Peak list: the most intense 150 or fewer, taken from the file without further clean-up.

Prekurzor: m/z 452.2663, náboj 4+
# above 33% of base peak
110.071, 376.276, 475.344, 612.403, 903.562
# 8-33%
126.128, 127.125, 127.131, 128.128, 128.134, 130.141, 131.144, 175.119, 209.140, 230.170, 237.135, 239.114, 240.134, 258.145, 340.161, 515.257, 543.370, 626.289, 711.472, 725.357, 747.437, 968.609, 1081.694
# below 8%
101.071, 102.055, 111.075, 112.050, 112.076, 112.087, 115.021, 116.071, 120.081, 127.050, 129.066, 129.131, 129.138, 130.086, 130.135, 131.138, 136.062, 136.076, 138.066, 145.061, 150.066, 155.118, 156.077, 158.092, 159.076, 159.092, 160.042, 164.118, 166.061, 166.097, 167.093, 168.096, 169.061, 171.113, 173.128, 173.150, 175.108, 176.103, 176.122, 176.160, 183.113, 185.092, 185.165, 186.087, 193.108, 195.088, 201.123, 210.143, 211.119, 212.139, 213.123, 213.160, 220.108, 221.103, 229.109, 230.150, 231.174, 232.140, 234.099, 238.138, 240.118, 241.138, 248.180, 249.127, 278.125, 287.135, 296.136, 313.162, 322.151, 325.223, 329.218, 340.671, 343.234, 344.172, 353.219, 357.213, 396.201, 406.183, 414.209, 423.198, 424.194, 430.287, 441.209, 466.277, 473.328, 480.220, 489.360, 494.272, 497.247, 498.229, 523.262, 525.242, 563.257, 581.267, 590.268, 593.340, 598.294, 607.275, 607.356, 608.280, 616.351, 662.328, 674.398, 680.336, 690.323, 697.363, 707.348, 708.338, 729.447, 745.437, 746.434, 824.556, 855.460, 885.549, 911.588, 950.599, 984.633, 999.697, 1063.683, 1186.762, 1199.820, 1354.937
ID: TTHTGQVLGSLVHVK[TMT6plex]
Est. probability: 0.99
Also possible: none close
Mods: a TMT 6/10/11-plex tag on K15 | Theoretical neutral mass: 1805.0362 Da | Protein's organism: Homo sapiens
Identified fragments:
- y3, 612.403
- y2, 475.344
- y1, 376.276
- immonium H, 110.071
- b6, 626.289
- int. LGS-18, 240.134
- y7, 968.609
- int. LGS, 258.145
- reporter, 128.134
- y4, 711.472
- int. VH, 237.135
- reporter, 130.141
- cleaved tag, 230.170
- int. TH, 239.114
- reporter, 127.131
- b3, 340.161
- reporter, 126.128
- y8, 1081.694
- b7, 725.357
- int. VH-28, 209.140
- reporter, 131.144
- reporter, 127.125
- reporter, 128.128
- reporter, 131.138
- reporter, 130.135
- b6-18, 608.280
- a7, 697.363
- reporter, 129.138
- b4, 441.209
- a6, 598.294
- int. HTGQ, 424.194
- b3-18, 322.151
- int. VLGS, 357.213
- b5-18, 480.220
- b5, 498.229
- int. VL-28, 185.165
- y6, 911.588
- int. HTG, 296.136
- int. SL-28, 173.128
- int. HTG-18, 278.125
- y7-18, 950.599
- y5, 824.556
- immonium Q, 101.071
- int. LGS-18 M+1, 241.138
- int. SL, 201.123
- int. GQ-28, 158.092
- int. LG, 171.113
- int. TGQ, 287.135
- b7-18, 707.348
- immonium H M+1, 111.075
- int. SL-18, 183.113
- int. VH M+1, 238.138
- int. VL, 213.160
- int. TH-18, 221.103
- b7-17, 708.338
- b4-18, 423.198
- int. TG, 159.076
- int. TH-28, 211.119
- y8-18, 1063.683
- int. GS, 145.061
- int. TH M+1, 240.118
- int. VH-28 M+1, 210.143
- int. GQ, 186.087
- a2, 175.108
- reporter, 129.131
- cleaved tag M+1, 231.174
- int. GS-18, 127.050
- b2-18, 185.092

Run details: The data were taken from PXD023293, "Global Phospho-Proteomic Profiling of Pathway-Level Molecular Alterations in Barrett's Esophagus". This one is from Homo sapiens. Conditions of this sample: material: esophageal biopsy; multiplexed: Barrett's esophagus, paired adjacent normal and non-Barrett's control biopsies. Digestion of the proteins employed trypsin. MS instrument: Q Exactive HF-X. Processing: isotope clusters collapsed and converted to charge 1; other peaks left as measured.